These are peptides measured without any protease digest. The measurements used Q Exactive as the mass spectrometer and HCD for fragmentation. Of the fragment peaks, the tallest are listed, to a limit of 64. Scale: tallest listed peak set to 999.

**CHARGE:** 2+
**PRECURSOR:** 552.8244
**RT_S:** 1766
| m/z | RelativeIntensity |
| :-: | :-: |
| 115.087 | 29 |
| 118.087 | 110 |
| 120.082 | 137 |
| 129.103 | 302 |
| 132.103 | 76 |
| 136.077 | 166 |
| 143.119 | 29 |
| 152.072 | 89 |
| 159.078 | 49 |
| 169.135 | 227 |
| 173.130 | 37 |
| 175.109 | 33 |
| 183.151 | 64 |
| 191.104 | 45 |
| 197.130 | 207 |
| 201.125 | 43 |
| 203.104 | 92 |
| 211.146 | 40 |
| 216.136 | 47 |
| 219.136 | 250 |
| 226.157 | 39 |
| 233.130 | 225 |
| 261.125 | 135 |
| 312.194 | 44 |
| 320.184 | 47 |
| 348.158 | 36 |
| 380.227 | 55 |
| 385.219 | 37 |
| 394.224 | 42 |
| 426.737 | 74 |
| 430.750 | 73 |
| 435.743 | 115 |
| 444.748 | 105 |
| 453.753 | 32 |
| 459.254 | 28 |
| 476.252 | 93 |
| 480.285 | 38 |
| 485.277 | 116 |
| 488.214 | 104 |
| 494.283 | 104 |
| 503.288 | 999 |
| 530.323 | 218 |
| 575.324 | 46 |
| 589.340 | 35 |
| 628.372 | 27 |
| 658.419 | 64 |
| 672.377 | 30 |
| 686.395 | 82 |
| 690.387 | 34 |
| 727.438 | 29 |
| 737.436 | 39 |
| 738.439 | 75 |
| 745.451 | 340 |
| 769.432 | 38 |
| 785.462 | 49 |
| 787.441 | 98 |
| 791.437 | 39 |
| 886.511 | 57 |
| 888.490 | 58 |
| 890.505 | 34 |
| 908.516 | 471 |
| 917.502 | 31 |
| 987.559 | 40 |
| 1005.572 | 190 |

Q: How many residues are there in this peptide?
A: Residue count: 10.

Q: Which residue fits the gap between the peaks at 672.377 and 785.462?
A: With a residue mass of 113.084, leucine or isoleucine (L/I) matches the gap of 113.085.

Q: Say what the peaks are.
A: 118.087 y1, 136.077 immonium Y, 169.135 a2, 175.109 int TT-CO, 183.151 int PI-CO, 197.130 b2, 201.125 y2-H2O, 203.104 int TT, 211.146 int PI, 216.136 int SK, 219.136 y2, 226.157 int KP, 233.130 int PY-CO, 261.125 int PY, 312.194 int PIT, 320.184 y3, 348.158 int PYS, 476.252 int PYSK, 485.277 b9-H2O²⁺, 494.283 b9²⁺, 503.288 y9²⁺, 530.323 y5, 575.324 b5, 658.419 y6, 672.377 b6, 686.395 int PYSKPI, 727.438 y7-H2O, 745.451 y7, 785.462 b7, 886.511 b8, 890.505 y8-H2O, 908.516 y8, 987.559 b9, 1005.572 y9

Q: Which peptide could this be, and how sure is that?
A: VPYSKPITTV (secure, 99%)